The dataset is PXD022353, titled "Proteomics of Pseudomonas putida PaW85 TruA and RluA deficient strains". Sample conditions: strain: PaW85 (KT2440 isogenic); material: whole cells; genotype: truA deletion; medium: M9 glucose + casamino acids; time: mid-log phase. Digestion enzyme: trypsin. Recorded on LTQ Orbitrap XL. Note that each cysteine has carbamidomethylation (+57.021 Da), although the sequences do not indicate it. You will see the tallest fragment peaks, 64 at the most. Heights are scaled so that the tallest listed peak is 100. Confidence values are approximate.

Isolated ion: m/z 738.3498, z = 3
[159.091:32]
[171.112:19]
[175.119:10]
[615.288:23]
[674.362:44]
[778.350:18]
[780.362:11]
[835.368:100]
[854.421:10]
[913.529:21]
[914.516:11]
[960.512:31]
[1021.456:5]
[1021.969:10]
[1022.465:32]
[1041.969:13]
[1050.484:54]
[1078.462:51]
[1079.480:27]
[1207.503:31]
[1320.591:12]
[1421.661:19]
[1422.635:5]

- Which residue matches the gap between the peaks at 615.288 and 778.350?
  Gap: 163.062 | Match: tyrosine (Y) | Residue mass: 163.063

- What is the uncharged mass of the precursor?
  The m/z less the proton mass (1.00728), all multiplied by 3, is 2212.028 Da.

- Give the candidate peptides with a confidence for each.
  LGGNLEAHTLEGWGYNYYR (99%)

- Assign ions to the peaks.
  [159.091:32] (imm. W)
[171.112:19] (b2)
[175.119:10] (y1)
[615.288:23] (y4)
[674.362:44] (?)
[778.350:18] (y5)
[780.362:11] (?)
[835.368:100] (y6)
[854.421:10] (?)
[913.529:21] (?)
[914.516:11] (?)
[960.512:31] (?)
[1021.456:5] (y7)
[1021.969:10] (y17++)
[1022.465:32] (?)
[1041.969:13] (y18-NH3++)
[1050.484:54] (y18++)
[1078.462:51] (y8)
[1079.480:27] (?)
[1207.503:31] (y9)
[1320.591:12] (y10)
[1421.661:19] (y11)
[1422.635:5] (?)

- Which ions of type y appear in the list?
  y1, y4, y5, y6, y7, y8, y9, y10, y11, y17 and y18.

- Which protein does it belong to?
  Ecotin (eco, Q88IC7), residues 73 to 91.

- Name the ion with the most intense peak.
  The signal at m/z 835.368 is annotated y6: the last 6 residues (GYNYYR), charge 1+.

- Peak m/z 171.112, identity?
  Assignment for m/z 171.112: b2, i.e. the first 2 residues (LG), charge 1+.